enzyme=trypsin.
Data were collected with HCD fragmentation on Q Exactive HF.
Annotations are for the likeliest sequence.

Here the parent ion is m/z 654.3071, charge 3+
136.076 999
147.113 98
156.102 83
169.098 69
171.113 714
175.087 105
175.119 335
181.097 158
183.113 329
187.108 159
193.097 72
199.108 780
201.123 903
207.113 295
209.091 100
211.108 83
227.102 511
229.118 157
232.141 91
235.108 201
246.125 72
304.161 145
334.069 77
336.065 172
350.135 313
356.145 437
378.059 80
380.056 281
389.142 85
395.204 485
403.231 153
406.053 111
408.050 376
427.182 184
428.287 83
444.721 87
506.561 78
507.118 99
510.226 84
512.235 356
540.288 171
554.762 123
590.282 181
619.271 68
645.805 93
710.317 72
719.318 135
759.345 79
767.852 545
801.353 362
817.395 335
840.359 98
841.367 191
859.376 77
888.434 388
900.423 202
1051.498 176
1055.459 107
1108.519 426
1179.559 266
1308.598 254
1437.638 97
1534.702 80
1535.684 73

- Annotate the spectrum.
  y1 175.119, y2 304.161, y3 403.231, y4 540.288, y6 817.395, y7 888.434, y7++ 444.721, y8 1051.498, y9 1108.519, y9++ 554.762, y10 1179.559, y10++ 590.282, y11 1308.598, y12 1437.638, y12++ 719.318, y13 1534.702, y13++ 767.852, b2 229.118, y12-H2O++ 710.317, y13-NH3++ 759.345, b2-H2O 211.108, b10-H2O 1055.459, a2 201.123, internal-PT-CO 171.113, internal-PT-H2O 181.097, internal-PT 199.108, internal-YA-CO 207.113, internal-PE-H2O 209.091, internal-PE 227.102, internal-YA 235.108, internal-PEE 356.145, internal-PEEA 427.182, Imm-Y 136.076

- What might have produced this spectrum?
  EVPTPEEAGYAYNHVER
Probability correct: 99%

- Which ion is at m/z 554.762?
  What appears at m/z 554.762 is y9++, namely the last 9 residues (GYAYNHVER), charge 2+.

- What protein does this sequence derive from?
  28S ribosomal protein S18-2, mitochondrial (mrps-18b, Q22470, Caenorhabditis elegans), residues 27 to 43.

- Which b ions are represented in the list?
  b2.